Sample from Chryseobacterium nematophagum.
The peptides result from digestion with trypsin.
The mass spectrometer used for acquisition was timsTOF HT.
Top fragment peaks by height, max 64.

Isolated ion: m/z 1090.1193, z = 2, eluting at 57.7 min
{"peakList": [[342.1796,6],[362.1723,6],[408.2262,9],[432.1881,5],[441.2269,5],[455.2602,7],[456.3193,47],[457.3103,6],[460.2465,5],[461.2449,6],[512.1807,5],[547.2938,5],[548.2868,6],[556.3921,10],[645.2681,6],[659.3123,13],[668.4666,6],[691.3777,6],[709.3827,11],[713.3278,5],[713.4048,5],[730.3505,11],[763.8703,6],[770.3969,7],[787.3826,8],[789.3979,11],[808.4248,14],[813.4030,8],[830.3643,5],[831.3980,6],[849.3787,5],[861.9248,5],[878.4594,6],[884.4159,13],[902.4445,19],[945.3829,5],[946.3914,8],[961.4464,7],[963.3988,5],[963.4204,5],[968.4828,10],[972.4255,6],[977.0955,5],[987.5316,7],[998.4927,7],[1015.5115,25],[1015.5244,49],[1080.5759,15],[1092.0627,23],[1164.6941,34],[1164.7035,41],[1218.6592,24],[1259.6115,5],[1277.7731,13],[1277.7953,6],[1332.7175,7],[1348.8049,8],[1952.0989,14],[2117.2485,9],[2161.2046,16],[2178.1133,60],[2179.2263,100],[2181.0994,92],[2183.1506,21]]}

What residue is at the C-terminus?
Residue: lysine (K).

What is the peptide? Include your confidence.
NINIGM[+15.9949]ATALPDGNLIVPVIK (prob. 99%)

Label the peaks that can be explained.
456.3193 -> y4 | 668.4666 -> y6 | 1164.6941 -> y11 | 1277.7731 -> y12 | 1348.8049 -> y13 | 1952.0989 -> y19 | 342.1796 -> b3 | 455.2602 -> b4 | 659.3123 -> b6 | 730.3505 -> b7 | 831.3980 -> b8 | 902.4445 -> b9 | 1015.5244 -> b10 | 713.3278 -> b7-NH3 | 813.4030 -> b8-H2O | 884.4159 -> b9-H2O | 998.4927 -> b10-NH3 | 987.5316 -> a10 | 432.1881 -> internal-NIGM[+15.9949]

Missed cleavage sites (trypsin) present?
The peptide contains none.

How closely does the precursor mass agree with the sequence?
Calc. m/z 1090.1114, error +7.3 ppm.